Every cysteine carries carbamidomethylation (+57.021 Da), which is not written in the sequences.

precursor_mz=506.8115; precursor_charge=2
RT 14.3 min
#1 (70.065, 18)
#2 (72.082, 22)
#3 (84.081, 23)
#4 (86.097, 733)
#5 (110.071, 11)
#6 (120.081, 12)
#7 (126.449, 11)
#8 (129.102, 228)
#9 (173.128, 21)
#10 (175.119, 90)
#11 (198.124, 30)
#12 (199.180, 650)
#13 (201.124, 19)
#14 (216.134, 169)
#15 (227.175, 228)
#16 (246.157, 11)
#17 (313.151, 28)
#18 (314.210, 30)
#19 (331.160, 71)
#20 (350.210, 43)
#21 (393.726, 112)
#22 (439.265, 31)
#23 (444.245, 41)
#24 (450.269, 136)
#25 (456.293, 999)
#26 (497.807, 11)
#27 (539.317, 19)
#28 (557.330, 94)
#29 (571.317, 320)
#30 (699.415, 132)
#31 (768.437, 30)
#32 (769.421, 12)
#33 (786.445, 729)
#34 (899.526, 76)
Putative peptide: ILSKDPIAR
Certainty: 99%
Mods: none; Intensity explained: 95%; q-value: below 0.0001; Protein: DNA-directed RNA polymerases I, II, and III subunit RPABC1 (SMACR_01684, A0A8S9A461); Residues: 197-205; Organism: Sordaria macrospora; Measured neutral mass: 1011.608 Da; Order not fixed by the main ion series: P6-I7
Explained peaks: 70.07 is Imm-P, 84.08 is Imm-K-NH3, 86.10 is Imm-L/I, 173.13 is int LS-CO, 175.12 is y1, 198.12 is int SK-H2O, 199.18 is a2, 201.12 is int LS, 216.13 is int SK, 227.18 is b2, 246.16 is y2, 313.15 is int SKD-H2O, 314.21 is b3, 331.16 is int SKD, 350.21 is y6 2+, 393.73 is y7 2+, 439.27 is y4-NH3, 444.25 is int LSKD, 450.27 is y8 2+, 456.29 is y4, 497.81 is parent-H2O 2+, 539.32 is b5-H2O, 557.33 is b5, 571.32 is y5, 699.42 is y6, 768.44 is y7-H2O, 769.42 is y7-NH3, 786.45 is y7, 899.53 is y8

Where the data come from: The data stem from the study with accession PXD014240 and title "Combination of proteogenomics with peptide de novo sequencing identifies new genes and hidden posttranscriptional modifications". Derived from Sordaria macrospora. The sample: strain: R19027 (wild type); genotype: wild type; genome: PRJNA391581; material: mycelium; time: 7 days; medium: BMM liquid medium; method: trypsin digestion, pH 8. Digestion protease: trypsin.